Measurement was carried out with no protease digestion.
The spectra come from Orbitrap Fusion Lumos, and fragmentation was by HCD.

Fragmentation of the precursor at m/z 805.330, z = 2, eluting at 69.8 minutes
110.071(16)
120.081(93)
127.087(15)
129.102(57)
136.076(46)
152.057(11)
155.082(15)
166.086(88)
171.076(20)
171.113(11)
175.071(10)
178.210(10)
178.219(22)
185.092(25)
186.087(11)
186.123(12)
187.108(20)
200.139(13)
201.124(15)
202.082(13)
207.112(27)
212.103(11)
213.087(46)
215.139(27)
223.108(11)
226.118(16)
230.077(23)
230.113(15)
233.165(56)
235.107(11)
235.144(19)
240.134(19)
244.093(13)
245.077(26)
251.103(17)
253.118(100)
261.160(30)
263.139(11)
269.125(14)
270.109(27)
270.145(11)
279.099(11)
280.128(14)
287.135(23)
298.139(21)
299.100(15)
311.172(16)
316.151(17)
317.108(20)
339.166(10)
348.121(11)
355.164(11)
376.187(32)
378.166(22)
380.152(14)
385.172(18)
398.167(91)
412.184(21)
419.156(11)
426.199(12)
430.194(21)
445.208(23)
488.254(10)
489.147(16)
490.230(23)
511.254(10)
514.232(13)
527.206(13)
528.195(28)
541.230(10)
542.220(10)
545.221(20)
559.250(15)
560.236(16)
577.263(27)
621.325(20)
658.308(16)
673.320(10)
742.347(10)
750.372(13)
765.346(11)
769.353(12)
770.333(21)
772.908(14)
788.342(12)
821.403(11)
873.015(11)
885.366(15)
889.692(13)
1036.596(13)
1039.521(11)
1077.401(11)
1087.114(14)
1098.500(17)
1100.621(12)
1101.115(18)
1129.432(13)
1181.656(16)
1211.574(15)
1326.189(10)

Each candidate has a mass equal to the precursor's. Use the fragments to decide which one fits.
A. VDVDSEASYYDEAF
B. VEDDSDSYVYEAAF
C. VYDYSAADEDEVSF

VYDYSAADEDEVSF, choice C. b and y ions matched in the spectrum: 1 for A, 1 for B and 8 for C.

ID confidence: 0.99
Identified fragments: 120.08 -> imm(F), 136.08 -> imm(Y), 166.09 -> y(1), 212.10 -> int SAA-18, 230.11 -> int SAA, 235.11 -> y(2)-18, 235.14 -> a(2), 253.12 -> y(2), 263.14 -> b(2), 298.14 -> int EVS-18, 316.15 -> int EVS, 378.17 -> b(3), 489.15 -> int DEDE, 541.23 -> b(4), 770.33 -> b(7), 885.37 -> b(8), 1129.43 -> b(10)